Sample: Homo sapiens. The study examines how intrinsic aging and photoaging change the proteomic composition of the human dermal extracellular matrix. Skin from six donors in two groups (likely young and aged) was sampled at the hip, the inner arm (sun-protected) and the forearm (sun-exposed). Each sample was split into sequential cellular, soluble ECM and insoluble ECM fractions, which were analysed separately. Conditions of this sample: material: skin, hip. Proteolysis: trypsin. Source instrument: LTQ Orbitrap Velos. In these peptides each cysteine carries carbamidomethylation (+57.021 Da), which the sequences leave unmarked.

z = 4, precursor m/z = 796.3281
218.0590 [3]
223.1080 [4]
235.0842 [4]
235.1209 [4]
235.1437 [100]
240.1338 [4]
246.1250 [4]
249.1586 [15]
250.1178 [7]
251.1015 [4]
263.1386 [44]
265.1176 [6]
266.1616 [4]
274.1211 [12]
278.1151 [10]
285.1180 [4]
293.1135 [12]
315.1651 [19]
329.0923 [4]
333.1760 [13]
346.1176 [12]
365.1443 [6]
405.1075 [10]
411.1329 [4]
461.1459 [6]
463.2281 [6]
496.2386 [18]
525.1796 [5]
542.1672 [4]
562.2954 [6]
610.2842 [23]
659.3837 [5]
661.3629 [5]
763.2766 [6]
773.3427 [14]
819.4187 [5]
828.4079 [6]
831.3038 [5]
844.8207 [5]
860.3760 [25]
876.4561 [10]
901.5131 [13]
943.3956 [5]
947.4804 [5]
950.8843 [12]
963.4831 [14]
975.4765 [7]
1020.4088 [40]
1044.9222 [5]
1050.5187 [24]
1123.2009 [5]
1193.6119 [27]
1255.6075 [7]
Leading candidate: VYLCGQDEEHKHCEDYVCSYNYEGK (confidence 90%)
Monoisotopic mass: 3181.2852 Da | Mass error: -0.6 ppm | Bonds covered: 9 of 24 | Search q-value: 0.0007 | Protein: Desmocollin-1 (DSC1, Q08554) | Position in protein: 831-855 | Organism: Homo sapiens
Fragment annotation: 333.1760 -> y3, 496.2386 -> y4, 610.2842 -> y5, 773.3427 -> y6, 860.3760 -> y7, 1020.4088 -> y8, 1044.9222 -> y16++, 263.1386 -> b2, 950.8843 -> b15++, 315.1651 -> y3-H2O, 235.1437 -> a2, 218.0590 -> int. CG, 223.1080 -> int. SY-CO, 246.1250 -> int. LC-CO, 250.1178 -> int. YN-CO, 251.1015 -> int. SY, 265.1176 -> int. YE-CO, 266.1616 -> int. HK, 274.1211 -> int. LC, 278.1151 -> int. YN, 293.1135 -> int. YE, 346.1176 -> int. CGQ, 365.1443 -> int. SYN, 405.1075 -> int. CED, 411.1329 -> int. CSY, 461.1459 -> int. CGQD, 542.1672 -> int. HCED